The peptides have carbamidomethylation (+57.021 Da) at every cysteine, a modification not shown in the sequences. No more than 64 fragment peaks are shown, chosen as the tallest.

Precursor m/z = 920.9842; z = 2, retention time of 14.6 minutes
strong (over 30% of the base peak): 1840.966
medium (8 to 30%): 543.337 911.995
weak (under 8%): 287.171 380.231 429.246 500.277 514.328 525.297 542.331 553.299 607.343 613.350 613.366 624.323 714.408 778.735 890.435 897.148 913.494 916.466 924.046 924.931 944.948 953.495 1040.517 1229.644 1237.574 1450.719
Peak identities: y5 = 624.323 | b5 = 542.331 | b6 = 613.366 | b7 = 714.408 | y8 = 953.495 | b4 = 429.246 | y9 = 1040.517
Candidates:
  LPFALATSSETVTFQTK [strong, 90%]
Mods: none | Elemental formula: C84H133N19O27 | Calculated monoisotopic mass: 1839.9618 Da | Precursor error: -4.3 ppm | Intensity explained: 16% | Bond coverage: 7 of 16 | Source protein: Pseudouridine-5'-phosphatase (Pudp, Q9D5U5) | Organism: Mus musculus | Residues whose order the peaks leave open: L1-A4, E10-V12, T13-K17

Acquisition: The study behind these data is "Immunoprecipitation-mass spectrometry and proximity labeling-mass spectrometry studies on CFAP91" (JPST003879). The sample was taken from Mus musculus. Recorded for this sample: method: nanoLC-MS/MS, timsTOF Pro. Proteins were cut into peptides with trypsin.